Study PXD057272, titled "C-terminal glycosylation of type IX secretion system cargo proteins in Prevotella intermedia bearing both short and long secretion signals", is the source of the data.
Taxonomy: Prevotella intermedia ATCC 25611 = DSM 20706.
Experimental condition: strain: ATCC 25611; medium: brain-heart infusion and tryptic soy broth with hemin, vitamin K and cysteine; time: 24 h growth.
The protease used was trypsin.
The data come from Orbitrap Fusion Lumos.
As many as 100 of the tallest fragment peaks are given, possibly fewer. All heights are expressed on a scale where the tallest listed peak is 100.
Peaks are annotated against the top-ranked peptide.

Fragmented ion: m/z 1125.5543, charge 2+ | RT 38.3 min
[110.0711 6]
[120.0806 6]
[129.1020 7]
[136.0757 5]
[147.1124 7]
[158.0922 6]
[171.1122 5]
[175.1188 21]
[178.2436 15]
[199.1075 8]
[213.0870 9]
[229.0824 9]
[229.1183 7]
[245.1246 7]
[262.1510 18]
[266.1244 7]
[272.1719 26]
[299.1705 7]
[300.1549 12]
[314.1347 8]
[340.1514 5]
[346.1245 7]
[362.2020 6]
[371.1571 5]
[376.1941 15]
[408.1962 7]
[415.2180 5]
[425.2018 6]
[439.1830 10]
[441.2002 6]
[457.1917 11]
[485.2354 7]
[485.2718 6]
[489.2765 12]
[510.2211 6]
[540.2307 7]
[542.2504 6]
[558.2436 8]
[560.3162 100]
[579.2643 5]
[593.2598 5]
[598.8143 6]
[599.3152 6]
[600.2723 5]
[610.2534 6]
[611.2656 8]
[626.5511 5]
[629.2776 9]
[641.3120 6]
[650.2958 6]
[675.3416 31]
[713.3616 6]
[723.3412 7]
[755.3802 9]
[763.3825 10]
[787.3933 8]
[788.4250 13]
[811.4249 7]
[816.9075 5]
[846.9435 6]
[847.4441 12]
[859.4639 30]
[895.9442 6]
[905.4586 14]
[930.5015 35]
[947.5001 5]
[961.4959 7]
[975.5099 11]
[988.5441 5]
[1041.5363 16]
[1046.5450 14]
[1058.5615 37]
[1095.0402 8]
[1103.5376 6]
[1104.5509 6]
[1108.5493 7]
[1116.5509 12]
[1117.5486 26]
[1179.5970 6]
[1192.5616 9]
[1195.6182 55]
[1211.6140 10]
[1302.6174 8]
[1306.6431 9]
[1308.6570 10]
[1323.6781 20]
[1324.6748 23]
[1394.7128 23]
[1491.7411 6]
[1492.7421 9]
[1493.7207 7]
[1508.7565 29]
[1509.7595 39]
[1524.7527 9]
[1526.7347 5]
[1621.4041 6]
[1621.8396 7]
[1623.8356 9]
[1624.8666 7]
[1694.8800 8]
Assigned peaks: no assignments
Potential peptides: no peptide assigned
Precursor neutral mass: 2249.094 Da